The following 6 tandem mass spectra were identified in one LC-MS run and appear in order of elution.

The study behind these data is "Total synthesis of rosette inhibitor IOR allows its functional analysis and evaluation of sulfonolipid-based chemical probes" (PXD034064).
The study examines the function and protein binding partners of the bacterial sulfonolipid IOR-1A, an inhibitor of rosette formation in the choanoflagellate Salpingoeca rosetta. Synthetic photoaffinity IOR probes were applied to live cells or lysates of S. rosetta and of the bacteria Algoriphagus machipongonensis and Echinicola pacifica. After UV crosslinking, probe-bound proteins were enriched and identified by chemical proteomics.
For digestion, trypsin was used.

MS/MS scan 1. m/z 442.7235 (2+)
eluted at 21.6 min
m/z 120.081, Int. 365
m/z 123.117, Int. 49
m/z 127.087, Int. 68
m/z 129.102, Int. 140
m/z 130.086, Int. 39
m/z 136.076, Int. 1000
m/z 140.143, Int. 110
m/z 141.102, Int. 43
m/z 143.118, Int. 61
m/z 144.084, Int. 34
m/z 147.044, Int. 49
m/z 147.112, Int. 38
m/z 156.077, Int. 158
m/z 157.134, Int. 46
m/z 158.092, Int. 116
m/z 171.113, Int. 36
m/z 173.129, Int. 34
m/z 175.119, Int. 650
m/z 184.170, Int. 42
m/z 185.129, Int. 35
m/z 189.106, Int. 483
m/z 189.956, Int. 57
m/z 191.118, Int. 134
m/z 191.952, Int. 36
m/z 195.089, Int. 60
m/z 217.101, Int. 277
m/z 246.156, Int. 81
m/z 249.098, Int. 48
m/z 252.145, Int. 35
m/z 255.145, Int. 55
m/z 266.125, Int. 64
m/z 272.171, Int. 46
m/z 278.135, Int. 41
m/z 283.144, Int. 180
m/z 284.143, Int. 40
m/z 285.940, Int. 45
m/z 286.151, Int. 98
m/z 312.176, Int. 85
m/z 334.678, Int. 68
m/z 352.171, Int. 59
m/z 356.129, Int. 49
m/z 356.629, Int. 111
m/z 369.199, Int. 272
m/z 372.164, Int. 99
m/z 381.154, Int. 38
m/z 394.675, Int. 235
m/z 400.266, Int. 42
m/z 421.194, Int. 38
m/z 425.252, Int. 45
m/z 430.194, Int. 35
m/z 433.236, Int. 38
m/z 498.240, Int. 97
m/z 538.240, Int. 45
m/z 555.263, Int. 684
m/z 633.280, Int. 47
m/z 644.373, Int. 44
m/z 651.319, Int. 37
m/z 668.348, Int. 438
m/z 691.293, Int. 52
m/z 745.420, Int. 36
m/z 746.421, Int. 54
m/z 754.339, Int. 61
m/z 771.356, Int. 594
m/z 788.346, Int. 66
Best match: ICLGEGHR, probability 90%
Protein's organism: Salpingoeca rosetta | Precursor neutral mass: 883.432 Da
Fragment annotation:
mz,ion
175.119,y1
312.176,y2
369.199,y3
498.240,y4
555.263,y5
278.135,y5++
668.348,y6
334.678,y6++
771.356,y7
217.101,b2
158.092,y1-NH3
352.171,y3-NH3
538.240,y5-NH3
651.319,y6-NH3
189.106,a2
143.118,internal LG-CO
171.113,internal LG
195.089,internal GH
381.154,internal GEGH

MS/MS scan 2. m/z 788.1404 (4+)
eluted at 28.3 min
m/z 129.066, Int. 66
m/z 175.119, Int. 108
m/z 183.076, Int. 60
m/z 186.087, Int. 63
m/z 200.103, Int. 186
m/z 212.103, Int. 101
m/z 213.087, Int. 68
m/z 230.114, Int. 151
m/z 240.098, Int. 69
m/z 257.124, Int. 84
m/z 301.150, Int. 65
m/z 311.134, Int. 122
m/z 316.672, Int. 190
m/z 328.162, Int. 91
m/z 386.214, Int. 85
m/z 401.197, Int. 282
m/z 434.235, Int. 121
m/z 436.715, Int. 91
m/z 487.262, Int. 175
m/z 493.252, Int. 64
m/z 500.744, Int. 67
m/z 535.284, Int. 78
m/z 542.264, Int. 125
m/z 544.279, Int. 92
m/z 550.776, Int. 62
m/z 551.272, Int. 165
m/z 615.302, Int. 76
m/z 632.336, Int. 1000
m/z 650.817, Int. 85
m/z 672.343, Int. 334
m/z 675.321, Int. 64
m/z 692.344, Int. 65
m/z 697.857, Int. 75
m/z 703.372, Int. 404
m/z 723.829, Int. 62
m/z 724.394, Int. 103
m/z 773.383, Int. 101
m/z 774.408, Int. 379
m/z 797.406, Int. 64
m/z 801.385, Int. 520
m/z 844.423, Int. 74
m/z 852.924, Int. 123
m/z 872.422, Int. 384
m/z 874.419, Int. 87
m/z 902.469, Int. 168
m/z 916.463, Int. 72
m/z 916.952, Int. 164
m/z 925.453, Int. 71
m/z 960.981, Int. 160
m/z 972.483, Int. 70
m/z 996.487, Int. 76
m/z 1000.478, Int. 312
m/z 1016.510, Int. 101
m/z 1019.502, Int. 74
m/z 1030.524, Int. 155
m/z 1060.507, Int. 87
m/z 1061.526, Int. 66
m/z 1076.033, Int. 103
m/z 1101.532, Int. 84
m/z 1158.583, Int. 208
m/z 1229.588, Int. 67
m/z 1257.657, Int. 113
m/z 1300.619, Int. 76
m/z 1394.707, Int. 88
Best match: RGTATGQEAQTQAQQAQHVQQQAAPTTASR, probability 99%
Mass error: -1.1 ppm | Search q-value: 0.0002 | Protein's organism: Salpingoeca rosetta | Precursor neutral mass: 3148.532 Da
Fragment annotation:
mz,ion
175.119,y1
434.235,y4
535.284,y5
632.336,y6
316.672,y6++
703.372,y7
774.408,y8
902.469,y9
1030.524,y10
1158.583,y11
1257.657,y12
1394.707,y13
697.857,y13++
797.406,y15++
960.981,y18++
386.214,b4
487.262,b5
544.279,b6
672.343,b7
801.385,b8
401.197,b8++
872.422,b9
436.715,b9++
1000.478,b10
500.744,b10++
1101.532,b11
551.272,b11++
1229.588,b12
615.302,b12++
1300.619,b13
650.817,b13++
996.487,b19++
1060.507,b20++
852.924,y16-NH3++
916.463,y17-H2O++
916.952,y17-NH3++
1016.510,y19-NH3++
328.162,b7-NH3++
542.264,b11-H2O++
844.423,a9
972.483,a10
186.087,internal GQ
200.103,internal AQ
212.103,internal QT-H2O
230.114,internal QT
257.124,internal QQ
301.150,internal AQT
493.252,internal QHVQ

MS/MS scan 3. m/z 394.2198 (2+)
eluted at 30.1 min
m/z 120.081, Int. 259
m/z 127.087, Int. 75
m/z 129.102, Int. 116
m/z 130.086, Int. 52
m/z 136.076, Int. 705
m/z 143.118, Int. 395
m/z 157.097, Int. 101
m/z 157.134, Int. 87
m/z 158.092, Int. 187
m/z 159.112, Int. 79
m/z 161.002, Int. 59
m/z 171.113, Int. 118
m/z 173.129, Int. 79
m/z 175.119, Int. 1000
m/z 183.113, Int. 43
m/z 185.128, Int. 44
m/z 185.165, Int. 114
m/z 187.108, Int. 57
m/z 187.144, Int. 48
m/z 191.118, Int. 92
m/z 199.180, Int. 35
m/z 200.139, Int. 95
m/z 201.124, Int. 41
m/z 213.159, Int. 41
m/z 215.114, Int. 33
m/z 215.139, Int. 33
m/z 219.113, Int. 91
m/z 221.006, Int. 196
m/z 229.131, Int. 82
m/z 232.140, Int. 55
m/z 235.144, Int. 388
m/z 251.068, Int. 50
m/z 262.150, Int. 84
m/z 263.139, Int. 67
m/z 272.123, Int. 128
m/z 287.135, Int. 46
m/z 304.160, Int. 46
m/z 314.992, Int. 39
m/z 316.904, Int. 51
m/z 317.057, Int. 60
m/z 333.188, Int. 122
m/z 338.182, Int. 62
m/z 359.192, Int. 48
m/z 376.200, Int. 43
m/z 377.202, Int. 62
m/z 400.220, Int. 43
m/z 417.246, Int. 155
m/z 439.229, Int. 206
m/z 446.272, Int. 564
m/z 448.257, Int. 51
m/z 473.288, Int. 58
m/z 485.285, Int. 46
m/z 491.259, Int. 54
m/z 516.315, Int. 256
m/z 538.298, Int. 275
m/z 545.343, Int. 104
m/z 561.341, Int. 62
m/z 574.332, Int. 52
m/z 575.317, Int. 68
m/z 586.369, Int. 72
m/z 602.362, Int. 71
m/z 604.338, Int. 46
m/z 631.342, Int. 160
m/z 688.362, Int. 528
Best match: VGDVLER, probability 99%
Mass error: +1.9 ppm | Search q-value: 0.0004 | Protein's organism: Salpingoeca rosetta | Precursor neutral mass: 786.425 Da
Fragment annotation:
mz,ion
175.119,y1
304.160,y2
417.246,y3
516.315,y4
631.342,y5
688.362,y6
157.097,b2
272.123,b3
158.092,y1-NH3
287.135,y2-NH3
400.220,y3-NH3
129.102,a2

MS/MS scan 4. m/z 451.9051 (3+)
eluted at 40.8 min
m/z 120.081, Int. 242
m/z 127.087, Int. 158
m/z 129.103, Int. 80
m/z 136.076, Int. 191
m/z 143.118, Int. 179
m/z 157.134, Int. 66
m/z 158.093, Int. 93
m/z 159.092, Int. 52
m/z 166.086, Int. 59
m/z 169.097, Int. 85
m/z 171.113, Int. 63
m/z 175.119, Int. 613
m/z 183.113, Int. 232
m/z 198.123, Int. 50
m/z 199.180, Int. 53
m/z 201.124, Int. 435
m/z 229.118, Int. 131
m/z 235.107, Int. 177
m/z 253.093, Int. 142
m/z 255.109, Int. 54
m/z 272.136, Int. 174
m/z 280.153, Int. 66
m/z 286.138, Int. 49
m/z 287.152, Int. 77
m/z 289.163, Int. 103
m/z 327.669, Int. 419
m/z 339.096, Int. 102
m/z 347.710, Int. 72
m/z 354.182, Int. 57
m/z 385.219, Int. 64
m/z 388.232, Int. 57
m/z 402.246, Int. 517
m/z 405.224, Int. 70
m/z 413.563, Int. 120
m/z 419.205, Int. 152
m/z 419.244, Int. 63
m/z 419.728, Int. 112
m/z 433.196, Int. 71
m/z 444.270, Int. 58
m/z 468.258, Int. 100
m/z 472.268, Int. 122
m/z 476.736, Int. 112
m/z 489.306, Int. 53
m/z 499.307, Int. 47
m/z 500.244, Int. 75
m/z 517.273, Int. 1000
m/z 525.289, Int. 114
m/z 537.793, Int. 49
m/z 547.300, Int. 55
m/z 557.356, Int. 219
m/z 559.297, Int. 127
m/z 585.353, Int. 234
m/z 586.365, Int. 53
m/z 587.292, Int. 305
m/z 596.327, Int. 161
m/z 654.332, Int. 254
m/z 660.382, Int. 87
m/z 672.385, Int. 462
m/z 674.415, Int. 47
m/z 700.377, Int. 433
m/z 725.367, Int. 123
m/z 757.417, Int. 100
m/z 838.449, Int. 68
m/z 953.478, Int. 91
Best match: DFRPALHDINR, probability 98%
Mass error: -1.1 ppm | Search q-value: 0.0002 | Protein's organism: Salpingoeca rosetta | Precursor neutral mass: 1352.693 Da
Fragment annotation:
mz,ion
175.119,y1
289.163,y2
402.246,y3
517.273,y4
654.332,y5
327.669,y5++
838.449,y7
419.728,y7++
468.258,y8++
413.563,y10+++
419.205,b3
587.292,b5
700.377,b6
476.736,b8++
158.093,y1-NH3
272.136,y2-NH3
385.219,y3-NH3
500.244,y4-NH3
537.793,y9-NH3++
235.107,a2
559.297,a5
672.385,a6
169.097,internal PA
201.124,internal DI-CO
229.118,internal DI
253.093,internal HD
472.268,internal FRPA
120.081,imm F

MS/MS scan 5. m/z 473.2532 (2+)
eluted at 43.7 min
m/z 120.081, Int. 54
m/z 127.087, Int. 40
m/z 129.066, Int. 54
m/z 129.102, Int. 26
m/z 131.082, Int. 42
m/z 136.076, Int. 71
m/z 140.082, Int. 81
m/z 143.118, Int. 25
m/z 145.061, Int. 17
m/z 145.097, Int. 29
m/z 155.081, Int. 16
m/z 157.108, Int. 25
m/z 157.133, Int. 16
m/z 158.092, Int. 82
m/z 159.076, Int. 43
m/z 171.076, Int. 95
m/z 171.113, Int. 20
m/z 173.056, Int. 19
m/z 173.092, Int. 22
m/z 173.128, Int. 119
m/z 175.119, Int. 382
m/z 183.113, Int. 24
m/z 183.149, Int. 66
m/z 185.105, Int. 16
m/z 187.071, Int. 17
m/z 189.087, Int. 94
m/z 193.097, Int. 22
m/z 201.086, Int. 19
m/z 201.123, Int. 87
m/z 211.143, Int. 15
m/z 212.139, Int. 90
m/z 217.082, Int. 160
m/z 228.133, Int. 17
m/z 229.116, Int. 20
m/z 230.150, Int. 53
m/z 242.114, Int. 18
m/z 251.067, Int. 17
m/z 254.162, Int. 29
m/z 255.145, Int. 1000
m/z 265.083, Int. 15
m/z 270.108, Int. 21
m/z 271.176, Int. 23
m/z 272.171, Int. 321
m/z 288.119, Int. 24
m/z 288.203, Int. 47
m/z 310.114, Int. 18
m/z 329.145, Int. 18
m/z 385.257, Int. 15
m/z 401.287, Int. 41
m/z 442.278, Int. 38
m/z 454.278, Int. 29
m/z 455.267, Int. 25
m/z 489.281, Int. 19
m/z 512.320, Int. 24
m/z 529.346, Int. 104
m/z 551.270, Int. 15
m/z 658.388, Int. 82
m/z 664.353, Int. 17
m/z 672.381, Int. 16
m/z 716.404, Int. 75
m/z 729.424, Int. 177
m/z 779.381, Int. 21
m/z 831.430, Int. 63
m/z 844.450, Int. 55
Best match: TDAEQLLR, probability 99%
Mass error: -0.9 ppm | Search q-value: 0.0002 | Protein's organism: Salpingoeca rosetta | Precursor neutral mass: 944.492 Da
Fragment annotation:
mz,ion
175.119,y1
288.203,y2
401.287,y3
529.346,y4
658.388,y5
729.424,y6
844.450,y7
217.082,b2
288.119,b3
157.108,y1-H2O
158.092,y1-NH3
271.176,y2-NH3
512.320,y4-NH3
270.108,b3-H2O
189.087,a2
329.145,internal AEQ

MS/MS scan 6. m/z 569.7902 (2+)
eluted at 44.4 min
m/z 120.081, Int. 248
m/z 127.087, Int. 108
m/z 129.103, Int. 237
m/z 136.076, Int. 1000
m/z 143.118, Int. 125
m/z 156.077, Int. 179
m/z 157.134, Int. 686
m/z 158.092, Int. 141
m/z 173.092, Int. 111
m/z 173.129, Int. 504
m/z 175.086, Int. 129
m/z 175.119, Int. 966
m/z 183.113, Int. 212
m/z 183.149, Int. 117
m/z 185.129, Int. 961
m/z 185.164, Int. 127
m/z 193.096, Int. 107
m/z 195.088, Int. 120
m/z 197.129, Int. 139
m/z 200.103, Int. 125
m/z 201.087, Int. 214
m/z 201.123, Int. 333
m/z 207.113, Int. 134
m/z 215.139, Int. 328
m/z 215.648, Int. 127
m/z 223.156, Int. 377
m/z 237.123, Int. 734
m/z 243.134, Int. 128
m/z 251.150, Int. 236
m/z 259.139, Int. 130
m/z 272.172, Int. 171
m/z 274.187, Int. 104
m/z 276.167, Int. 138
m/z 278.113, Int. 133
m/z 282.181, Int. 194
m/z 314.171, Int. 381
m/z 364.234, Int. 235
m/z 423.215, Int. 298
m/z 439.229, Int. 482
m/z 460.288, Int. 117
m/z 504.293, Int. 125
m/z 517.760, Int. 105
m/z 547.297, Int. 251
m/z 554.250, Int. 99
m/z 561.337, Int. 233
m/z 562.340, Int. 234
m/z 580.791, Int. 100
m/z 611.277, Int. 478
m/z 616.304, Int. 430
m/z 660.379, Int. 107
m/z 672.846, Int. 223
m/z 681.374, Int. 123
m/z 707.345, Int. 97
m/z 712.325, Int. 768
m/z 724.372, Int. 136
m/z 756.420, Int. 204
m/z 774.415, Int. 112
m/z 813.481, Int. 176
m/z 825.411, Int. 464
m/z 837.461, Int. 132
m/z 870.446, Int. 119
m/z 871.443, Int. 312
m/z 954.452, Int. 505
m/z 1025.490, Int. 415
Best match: IAELTGDYTR, probability 99%
Mass error: -0.7 ppm | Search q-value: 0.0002 | Protein's organism: Salpingoeca rosetta | Precursor neutral mass: 1137.566 Da
Fragment annotation:
mz,ion
175.119,y1
276.167,y2
439.229,y3
611.277,y5
712.325,y6
825.411,y7
954.452,y8
1025.490,y9
185.129,b2
314.171,b3
158.092,y1-NH3
259.139,y2-NH3
157.134,a2
173.092,internal AE-CO
197.129,internal LT-H2O
201.087,internal AE
215.139,internal LT
243.134,internal EL
136.076,imm Y